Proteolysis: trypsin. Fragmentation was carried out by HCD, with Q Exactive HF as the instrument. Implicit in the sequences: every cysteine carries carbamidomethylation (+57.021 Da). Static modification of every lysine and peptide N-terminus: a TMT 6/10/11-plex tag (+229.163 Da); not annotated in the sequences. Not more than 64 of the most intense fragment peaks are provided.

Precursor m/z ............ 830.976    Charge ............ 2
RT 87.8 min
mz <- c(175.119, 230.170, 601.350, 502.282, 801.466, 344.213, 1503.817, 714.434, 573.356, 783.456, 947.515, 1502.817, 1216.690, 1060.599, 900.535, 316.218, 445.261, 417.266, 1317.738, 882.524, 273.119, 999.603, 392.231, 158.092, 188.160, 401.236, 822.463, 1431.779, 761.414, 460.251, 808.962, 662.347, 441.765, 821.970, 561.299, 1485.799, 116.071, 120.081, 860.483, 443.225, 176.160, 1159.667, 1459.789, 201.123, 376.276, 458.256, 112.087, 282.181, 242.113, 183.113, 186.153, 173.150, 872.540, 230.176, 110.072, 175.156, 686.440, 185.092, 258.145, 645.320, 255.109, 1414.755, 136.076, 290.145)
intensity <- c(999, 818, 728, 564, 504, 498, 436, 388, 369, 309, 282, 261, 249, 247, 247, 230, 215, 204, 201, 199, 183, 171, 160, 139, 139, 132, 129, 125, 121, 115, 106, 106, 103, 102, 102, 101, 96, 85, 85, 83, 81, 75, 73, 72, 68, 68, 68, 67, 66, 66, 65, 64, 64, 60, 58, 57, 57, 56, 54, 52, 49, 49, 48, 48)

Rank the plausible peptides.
{"NTGVISVVTTGLDR": "very high, 99%"}

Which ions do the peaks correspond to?
175.119 [y_1], 290.145 [y_2], 460.251 [y_4], 561.299 [y_5], 662.347 [y_6], 761.414 [y_7], 860.483 [y_8], 947.515 [y_9], 1060.599 [y_10], 1159.667 [y_11], 1216.690 [y_12], 1317.738 [y_13], 344.213 [b_1], 445.261 [b_2], 502.282 [b_3], 601.350 [b_4], 714.434 [b_5], 801.466 [b_6], 900.535 [b_7], 999.603 [b_8], 158.092 [y_1-NH3], 273.119 [y_2-NH3], 443.225 [y_4-NH3], 645.320 [y_6-NH3], 783.456 [b_6-H2O], 882.524 [b_7-H2O], 316.218 [a_1], 417.266 [a_2], 573.356 [a_4], 686.440 [a_5], 872.540 [a_7], 821.970 [precursor-H2O(2+)], 822.463 [precursor-NH3(2+)], 183.113 [int(IS-H2O)], 201.123 [int(IS)], 258.145 [int(TGV)], 112.087 [imm R-NH3], 230.170 [tag ion]

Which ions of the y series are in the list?
y1, y2, y4, y5, y6, y7, y8, y9, y10, y11, y12 and y13.

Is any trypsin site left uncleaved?
None present.

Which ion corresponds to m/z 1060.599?
That's y_10 at m/z 1060.599, in other words the last 10 residues (ISVVTTGLDR), charge 1+.